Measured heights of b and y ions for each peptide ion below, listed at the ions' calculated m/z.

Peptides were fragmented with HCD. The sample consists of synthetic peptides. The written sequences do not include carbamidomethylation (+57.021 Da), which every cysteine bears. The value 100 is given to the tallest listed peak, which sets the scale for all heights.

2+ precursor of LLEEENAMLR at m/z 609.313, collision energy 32
175.119:37 [y1]
227.175:39 [b2]
288.203:14 [y2]
419.243:11 [y3]
490.281:11 [y4]
604.324:22 [y5]
733.366:25 [y6]
862.409:47 [y7]
991.451:100 [y8]
1104.535:15 [y9]

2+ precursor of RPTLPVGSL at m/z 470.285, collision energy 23
132.102:44 [y1]
219.134:39 [y2]
254.161:5 [b2]
276.155:27 [y3]
283.176:18 [b5^2]
332.711:6 [b6^2]
355.209:5 [b3]
361.221:17 [b7^2]
375.224:1 [y4]
404.737:41 [b8^2]
468.293:49 [b4]
472.277:30 [y5]
585.361:2 [y6]
664.414:100 [b6]
721.436:73 [b7]
808.468:67 [b8]

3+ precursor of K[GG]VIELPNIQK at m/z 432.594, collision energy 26
147.113:5 [y1]
275.171:5 [y2]
292.674:4 [b4^2]
300.179:56 [y5^2]
342.214:20 [b2]
356.721:4 [y6^2]
388.255:6 [y3]
397.742:1 [b6^2]
455.298:12 [b3]
502.298:14 [y4]
584.340:68 [b4]
599.351:100 [y5]
697.424:21 [b5]
712.435:11 [y6]
841.478:14 [y7]
908.520:2 [b7]
954.562:1 [y8]

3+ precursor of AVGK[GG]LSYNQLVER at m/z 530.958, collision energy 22
171.113:19 [b2]
175.119:2 [y1]
228.134:1 [b3]
258.661:1 [y4^2]
304.162:7 [y2]
322.690:2 [y5^2]
379.711:3 [y6^2]
403.230:23 [y3]
461.243:2 [y7^2]
470.272:2 [b4]
474.251:2 [b8^2]
504.759:4 [y8^2]
516.314:18 [y4]
538.280:5 [b9^2]
561.301:5 [y9^2]
583.356:3 [b5]
594.822:3 [b10^2]
644.373:8 [y5]
670.388:2 [b6]
682.370:5 [y10^2]
710.881:100 [y11^2]
758.416:7 [y6]
760.415:3 [y12^2]
833.452:3 [b7]
921.479:2 [y7]
947.495:2 [b8]
1008.511:6 [y8]
1075.553:3 [b9]
1121.595:5 [y9]

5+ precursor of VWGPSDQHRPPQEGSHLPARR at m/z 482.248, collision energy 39
175.119:100 [y1]
250.159:37 [y4^2]
286.155:13 [b2]
306.701:10 [y5^2]
375.230:8 [y6^2]
418.746:5 [y7^2]
447.257:28 [y8^2]
448.909:9 [y12^3]
499.310:89 [y4]
500.943:16 [y13^3]
511.778:9 [y9^2]
546.629:32 [y14^3]
575.807:6 [y10^2]
589.315:32 [y15^3]
612.394:11 [y5]
624.334:19 [y11^2]
627.658:23 [y16^3]
636.975:4 [b17^3]
656.668:49 [y17^3]
669.326:4 [b18^3]
672.860:65 [y12^2]
689.019:15 [y18^3]
708.026:12 [y19^3]
749.453:4 [y6]
819.440:10 [y14^2]

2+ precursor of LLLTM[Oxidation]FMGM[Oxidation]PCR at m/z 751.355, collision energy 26
175.119:13 [y1]
227.175:89 [b2]
340.259:24 [b3]
432.202:94 [y3]
441.307:11 [b4]
531.205:11 [y8^2]
579.238:11 [y4]
581.729:47 [y9^2]
588.343:9 [b5]
636.259:95 [y5]
638.271:49 [y10^2]
735.411:9 [b6]
767.300:67 [y6]
914.368:100 [y7]
923.473:7 [b8]
1061.404:49 [y8]
1070.508:8 [b9]
1162.451:65 [y9]
1275.535:47 [y10]

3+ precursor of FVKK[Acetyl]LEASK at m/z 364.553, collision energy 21
147.113:8 [y1]
234.145:9 [y2]
247.144:10 [b2]
273.176:6 [b4^2]
274.158:2 [y5^2]
305.182:20 [y3]
329.718:4 [b5^2]
359.211:3 [y6^2]
375.239:1 [b3]
394.239:5 [b6^2]
423.258:100 [y7^2]
429.758:1 [b7^2]
434.225:16 [y4]
472.792:66 [y8^2]
545.345:5 [b4]
547.309:4 [y5]
658.429:2 [b5]
717.414:7 [y6]

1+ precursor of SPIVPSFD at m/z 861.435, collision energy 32
185.092:33 [b2]
281.113:26 [y2]
298.176:100 [b3]
368.145:9 [y3]
397.245:33 [b4]
465.198:92 [y4]
494.297:1 [b5]
564.266:12 [y5]
728.398:1 [b7]

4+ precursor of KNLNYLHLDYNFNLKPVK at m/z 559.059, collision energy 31
147.113:63 [y1]
246.181:14 [y2]
292.710:6 [y5^2]
343.234:100 [y3]
349.732:6 [y6^2]
356.229:17 [b3]
423.266:5 [y7^2]
442.243:27 [b7^2]
470.272:9 [b4]
471.329:33 [y4]
480.287:6 [y8^2]
496.605:33 [y12^3]
534.300:17 [y13^3]
556.298:30 [b9^2]
561.819:16 [y9^2]
584.413:32 [y5]
588.654:18 [y14^3]
619.332:32 [y10^2]
626.668:72 [y15^3]
633.336:19 [b5]
637.830:43 [b10^2]
663.351:11 [b16^3]
664.363:47 [y16^3]
675.874:54 [y11^2]
694.852:73 [b11^2]
696.374:24 [b17^3]
698.456:43 [y6]
702.377:8 [y17^3]
744.404:75 [y12^2]
746.420:27 [b6]
768.386:24 [b12^2]
800.946:17 [y13^2]
825.407:19 [b13^2]
845.524:18 [y7]
881.949:10 [b14^2]
883.478:9 [b7]
939.499:10 [y15^2]
996.562:10 [b8]

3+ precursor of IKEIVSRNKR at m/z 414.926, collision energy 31
175.119:9 [y1]
242.186:2 [b2]
371.229:2 [b3]
380.233:3 [y6^2]
436.775:14 [y7^2]
501.296:100 [y8^2]
565.344:70 [y9^2]

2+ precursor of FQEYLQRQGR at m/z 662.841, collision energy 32
175.119:33 [y1]
232.140:15 [y2]
276.134:95 [b2]
360.199:31 [y3]
379.225:6 [y6^2]
405.177:54 [b3]
460.757:100 [y7^2]
516.300:4 [y4]
525.278:21 [y8^2]
589.307:27 [y9^2]
644.359:7 [y5]
681.324:5 [b5]
757.443:6 [y6]
920.506:6 [y7]
965.484:13 [b7]
1049.549:10 [y8]
1093.542:4 [b8]
1150.564:22 [b9]

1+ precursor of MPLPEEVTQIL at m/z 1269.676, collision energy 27
342.185:9 [b3]
568.280:15 [b5]
697.323:18 [b6]
796.391:45 [b7]
897.439:23 [b8]
928.499:50 [y8]
1025.497:82 [b9]
1138.581:100 [b10]